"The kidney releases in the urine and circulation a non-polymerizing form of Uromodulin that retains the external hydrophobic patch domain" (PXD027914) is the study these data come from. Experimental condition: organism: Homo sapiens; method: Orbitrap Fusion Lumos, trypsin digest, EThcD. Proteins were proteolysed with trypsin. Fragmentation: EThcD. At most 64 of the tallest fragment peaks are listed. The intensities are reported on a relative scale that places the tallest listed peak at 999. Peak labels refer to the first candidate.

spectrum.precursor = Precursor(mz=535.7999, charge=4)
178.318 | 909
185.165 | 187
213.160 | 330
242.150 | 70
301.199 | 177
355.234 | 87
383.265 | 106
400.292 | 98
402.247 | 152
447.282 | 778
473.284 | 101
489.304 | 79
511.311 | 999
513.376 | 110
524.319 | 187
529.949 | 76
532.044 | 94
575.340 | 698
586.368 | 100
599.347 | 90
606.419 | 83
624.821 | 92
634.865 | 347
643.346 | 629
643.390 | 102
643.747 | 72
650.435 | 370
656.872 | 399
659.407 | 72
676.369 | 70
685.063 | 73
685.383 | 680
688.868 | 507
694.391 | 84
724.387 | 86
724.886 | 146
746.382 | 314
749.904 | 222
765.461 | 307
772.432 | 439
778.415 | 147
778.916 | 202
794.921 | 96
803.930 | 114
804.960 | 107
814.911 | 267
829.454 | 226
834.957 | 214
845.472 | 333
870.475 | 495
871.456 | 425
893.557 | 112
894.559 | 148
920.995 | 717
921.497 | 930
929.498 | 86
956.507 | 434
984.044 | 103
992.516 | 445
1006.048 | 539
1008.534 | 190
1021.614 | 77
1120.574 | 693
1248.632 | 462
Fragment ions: {"a2": 185.165, "b2": 213.160, "internal GIA": 242.150, "z3": 301.199, "b4": 383.265, "c4": 400.292, "z4": 402.247, "c8^2": 447.282, "z5": 473.284, "y5": 489.304, "c9^2": 511.311, "c5": 513.376, "c10^2": 575.340, "z6": 586.368, "z12^2": 624.821, "y18^3": 643.346, "z7": 643.390, "c6": 650.435, "c11^2": 656.872, "y7": 659.407, "y19^3": 676.369, "c12^2": 685.383, "z13^2": 688.868, "z14^2": 746.382, "c13^2": 749.904, "c7": 765.461, "z8": 772.432, "c14^2": 778.415, "c14^2 iso1": 778.916, "z15^2": 814.911, "z9": 829.454, "c15^2": 834.957, "y9": 845.472, "c16^2": 870.475, "z16^2": 871.456, "c8": 893.557, "c17^2": 920.995, "c17^2 iso1": 921.497, "z10": 992.516, "c19^2": 1006.048, "y10": 1008.534, "c9": 1021.614, "z11": 1120.574, "z12": 1248.632}
Call: IVAVLHDKQQYGEGIATAVK
Confidence: near certain
Modifications: none; Molecular formula: C96H158N26O29; Calculated mass: 2139.1688 Da; Mass error: +0.8 ppm; Share of listed intensity explained: 81%